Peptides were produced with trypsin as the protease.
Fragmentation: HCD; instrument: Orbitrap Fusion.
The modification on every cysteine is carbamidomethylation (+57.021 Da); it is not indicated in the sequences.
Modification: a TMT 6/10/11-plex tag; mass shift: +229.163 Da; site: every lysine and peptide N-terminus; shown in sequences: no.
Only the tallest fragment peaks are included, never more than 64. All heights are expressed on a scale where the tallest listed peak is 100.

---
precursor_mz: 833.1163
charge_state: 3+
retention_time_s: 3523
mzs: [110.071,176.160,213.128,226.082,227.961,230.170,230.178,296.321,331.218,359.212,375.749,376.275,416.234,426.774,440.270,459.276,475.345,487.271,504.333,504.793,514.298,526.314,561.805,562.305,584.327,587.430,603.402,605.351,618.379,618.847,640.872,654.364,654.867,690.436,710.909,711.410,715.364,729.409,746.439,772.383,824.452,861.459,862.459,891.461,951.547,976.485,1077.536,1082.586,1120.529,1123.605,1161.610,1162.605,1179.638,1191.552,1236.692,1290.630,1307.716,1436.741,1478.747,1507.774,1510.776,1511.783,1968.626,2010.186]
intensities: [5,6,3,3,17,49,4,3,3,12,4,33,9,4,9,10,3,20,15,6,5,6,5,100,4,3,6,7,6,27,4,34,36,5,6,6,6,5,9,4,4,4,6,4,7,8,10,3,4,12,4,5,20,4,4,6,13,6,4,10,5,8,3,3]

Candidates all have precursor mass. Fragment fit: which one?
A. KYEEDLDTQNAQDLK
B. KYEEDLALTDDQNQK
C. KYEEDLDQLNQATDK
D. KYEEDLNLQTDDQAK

B.

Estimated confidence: very high
Peak labels: 562.305 (b5²⁺); 230.170 (intact tag); 654.867 (b7²⁺ iso1); 654.364 (b7²⁺); 376.275 (y1); 618.847 (b6²⁺); 504.333 (y2); 1307.716 (b7); 1123.605 (b5); 1077.536 (y7); 440.270 (b3²⁺); 746.439 (y4); 976.485 (y6); 618.379 (y3); 711.410 (b8²⁺ iso1); 504.793 (b4²⁺); 710.909 (b8²⁺); 729.409 (y4-NH3); 1236.692 (b6); 861.459 (y5); 375.749 (b2²⁺); 587.430 (b1)